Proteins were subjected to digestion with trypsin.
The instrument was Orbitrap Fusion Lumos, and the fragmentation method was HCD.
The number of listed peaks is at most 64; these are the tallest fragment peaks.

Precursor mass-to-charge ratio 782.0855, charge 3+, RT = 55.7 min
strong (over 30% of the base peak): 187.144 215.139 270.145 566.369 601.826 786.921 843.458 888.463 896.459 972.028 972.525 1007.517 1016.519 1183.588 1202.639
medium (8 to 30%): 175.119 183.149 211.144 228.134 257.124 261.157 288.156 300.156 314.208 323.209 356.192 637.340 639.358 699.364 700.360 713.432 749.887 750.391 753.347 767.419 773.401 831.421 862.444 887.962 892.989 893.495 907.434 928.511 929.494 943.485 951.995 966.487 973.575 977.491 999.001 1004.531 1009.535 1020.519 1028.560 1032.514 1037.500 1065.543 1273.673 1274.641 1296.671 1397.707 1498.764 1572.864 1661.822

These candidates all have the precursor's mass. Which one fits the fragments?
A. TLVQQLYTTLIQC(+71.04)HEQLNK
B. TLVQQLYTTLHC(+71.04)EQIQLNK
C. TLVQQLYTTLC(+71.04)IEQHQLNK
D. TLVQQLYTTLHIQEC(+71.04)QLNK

Answer: C

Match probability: 0.90
Peak identities:
mz,ion
187.144,a2
215.139,b2
1183.588,y9
896.459,y7
1007.517,y16-NH3^2
888.463,y14^2 isotope
1498.764,y12
951.995,y15^2
831.421,y13^2
887.962,y14^2
750.391,y6-NH3
1296.671,y10
228.134,int. VQ
943.485,y15-NH3^2
1009.535,y8
261.157,y2
749.887,y12^2
1397.707,y11
1661.822,y13
314.208,b3
1065.543,y17^2
257.124,int. QQ
639.358,y5
977.491,b16-NH3^2
699.364,y11^2
767.419,y6
356.192,int. VQQ